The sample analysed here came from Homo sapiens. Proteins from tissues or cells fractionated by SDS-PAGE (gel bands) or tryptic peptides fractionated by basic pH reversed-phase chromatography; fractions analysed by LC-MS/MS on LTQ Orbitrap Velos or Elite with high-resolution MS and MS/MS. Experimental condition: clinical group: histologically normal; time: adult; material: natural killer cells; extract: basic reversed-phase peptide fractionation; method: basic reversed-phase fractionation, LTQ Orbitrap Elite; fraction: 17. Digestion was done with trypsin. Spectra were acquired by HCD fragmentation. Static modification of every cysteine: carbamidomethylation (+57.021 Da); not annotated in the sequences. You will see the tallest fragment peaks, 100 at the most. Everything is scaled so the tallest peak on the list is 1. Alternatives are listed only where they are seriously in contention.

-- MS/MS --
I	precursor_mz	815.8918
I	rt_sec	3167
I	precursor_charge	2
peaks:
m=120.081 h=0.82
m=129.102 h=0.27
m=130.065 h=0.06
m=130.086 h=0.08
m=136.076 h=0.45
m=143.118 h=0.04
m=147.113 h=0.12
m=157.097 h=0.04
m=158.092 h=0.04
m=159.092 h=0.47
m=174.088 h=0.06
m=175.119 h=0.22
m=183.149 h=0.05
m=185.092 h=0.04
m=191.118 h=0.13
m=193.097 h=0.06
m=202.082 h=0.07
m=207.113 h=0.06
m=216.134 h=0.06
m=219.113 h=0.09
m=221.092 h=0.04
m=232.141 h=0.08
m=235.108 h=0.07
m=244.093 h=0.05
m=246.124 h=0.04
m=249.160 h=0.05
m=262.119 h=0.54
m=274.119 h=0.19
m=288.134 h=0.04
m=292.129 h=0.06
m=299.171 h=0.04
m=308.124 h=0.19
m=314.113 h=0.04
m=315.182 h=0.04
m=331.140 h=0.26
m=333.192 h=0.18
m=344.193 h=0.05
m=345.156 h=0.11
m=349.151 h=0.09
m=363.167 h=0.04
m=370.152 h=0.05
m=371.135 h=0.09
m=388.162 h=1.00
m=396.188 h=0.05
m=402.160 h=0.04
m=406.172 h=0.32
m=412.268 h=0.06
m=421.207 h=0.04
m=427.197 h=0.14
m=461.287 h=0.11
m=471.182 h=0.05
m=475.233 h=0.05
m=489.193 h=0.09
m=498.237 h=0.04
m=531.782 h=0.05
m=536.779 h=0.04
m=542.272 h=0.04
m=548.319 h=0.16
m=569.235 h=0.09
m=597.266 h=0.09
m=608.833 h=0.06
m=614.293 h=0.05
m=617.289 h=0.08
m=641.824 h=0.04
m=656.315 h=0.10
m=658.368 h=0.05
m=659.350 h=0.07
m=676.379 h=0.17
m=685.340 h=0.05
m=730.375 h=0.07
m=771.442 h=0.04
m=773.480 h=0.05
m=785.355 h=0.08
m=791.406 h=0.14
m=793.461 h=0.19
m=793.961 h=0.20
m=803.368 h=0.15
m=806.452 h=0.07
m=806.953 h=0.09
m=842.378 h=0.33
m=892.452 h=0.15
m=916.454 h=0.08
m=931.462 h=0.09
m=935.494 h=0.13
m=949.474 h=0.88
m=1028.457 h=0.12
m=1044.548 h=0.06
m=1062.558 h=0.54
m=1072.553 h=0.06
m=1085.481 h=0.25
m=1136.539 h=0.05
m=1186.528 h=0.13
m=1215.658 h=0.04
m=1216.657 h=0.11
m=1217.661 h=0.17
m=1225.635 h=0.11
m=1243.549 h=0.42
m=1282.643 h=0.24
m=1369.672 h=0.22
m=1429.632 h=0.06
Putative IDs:
1. (carb)-AFSGYLGTDQSKWK [very strong, 99%]
Modifications: carbamylation on the N-terminus | Molecular formula: C74H107N19O23 | Intensity explained: 62% | Cleavages seen: 12 of 13 | Organism: Homo sapiens | Measured neutral mass: 1629.769 Da | Order taken from the database: A1-F2
Annotation: 388.162 is b4-H2O; 949.474 is y8; 120.081 is F immonium; 262.119 is b2; 1062.558 is y9; 159.092 is W immonium; 136.076 is Y immonium; 406.172 is b4; 129.102 is y1-H2O; 331.140 is b3-H2O; 1282.643 is y11; 1369.672 is y12; 274.119 is internal FSG-H2O; 308.124 is internal SGY; 333.192 is y2; 676.379 is y5; 548.319 is y4; 892.452 is y7; 791.406 is y6; 147.113 is y1; 461.287 is y3; 349.151 is b3; 931.462 is y8-H2O; 569.235 is b5; 130.086 is y1-NH3; 235.108 is internal FS; 659.350 is y5-NH3; 193.097 is internal GY-CO; 216.134 is internal SK; 207.113 is internal FS-CO; 292.129 is internal FSG; 1044.548 is y9-H2O; 531.782 is y9++; 244.093 is internal DQ; 658.368 is y5-H2O; 685.340 is y12++; 344.193 is internal QSK; 641.824 is y11++; 421.207 is internal SGYL; 402.160 is internal GTDQ; 221.092 is internal GY; 315.182 is y2-H2O